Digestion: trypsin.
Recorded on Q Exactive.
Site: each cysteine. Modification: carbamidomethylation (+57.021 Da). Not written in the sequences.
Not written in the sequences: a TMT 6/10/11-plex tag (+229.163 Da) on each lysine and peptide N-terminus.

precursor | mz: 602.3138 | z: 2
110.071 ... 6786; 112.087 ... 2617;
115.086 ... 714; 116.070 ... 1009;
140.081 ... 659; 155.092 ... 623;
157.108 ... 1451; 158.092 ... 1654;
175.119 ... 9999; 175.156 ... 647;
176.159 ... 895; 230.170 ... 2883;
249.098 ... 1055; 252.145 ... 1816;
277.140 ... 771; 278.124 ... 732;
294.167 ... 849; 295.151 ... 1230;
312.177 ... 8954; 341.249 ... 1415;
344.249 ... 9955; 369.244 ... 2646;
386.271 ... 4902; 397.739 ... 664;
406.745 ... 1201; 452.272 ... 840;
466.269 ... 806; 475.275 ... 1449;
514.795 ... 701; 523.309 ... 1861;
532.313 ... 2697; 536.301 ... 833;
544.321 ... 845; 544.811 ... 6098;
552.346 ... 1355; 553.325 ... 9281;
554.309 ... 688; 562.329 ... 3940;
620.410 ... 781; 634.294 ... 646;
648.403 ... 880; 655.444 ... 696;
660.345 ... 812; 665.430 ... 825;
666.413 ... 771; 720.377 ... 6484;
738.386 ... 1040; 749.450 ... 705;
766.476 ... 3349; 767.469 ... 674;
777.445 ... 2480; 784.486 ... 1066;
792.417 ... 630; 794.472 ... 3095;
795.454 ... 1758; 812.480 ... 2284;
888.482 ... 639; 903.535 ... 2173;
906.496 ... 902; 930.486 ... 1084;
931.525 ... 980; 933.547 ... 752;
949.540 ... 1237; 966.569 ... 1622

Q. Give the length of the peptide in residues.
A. 7 amino acid residues.

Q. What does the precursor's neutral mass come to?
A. The calculation (m/z − 1.00728) × 2 returns 1202.613 Da.

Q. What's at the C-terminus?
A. Arginine, R.

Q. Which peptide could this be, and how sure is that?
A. RPS(+79.97)LEHR - 0.99

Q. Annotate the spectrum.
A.
110.071  immonium H
112.087  immonium R-NH3
157.108  y1-H2O
158.092  y1-NH3
175.119  y1
230.170  intact tag
294.167  y2-H2O
295.151  y2-NH3
312.177  y2
386.271  b1
397.739  b5-H3PO4 2+
466.269  b6-H3PO4 2+
536.301  y4-H2O
552.346  b3-H3PO4
553.325  precursor-H3PO4 2+
554.309  y4
665.430  b4-H3PO4
720.377  y6-H3PO4
794.472  b5-H3PO4
931.525  b6-H3PO4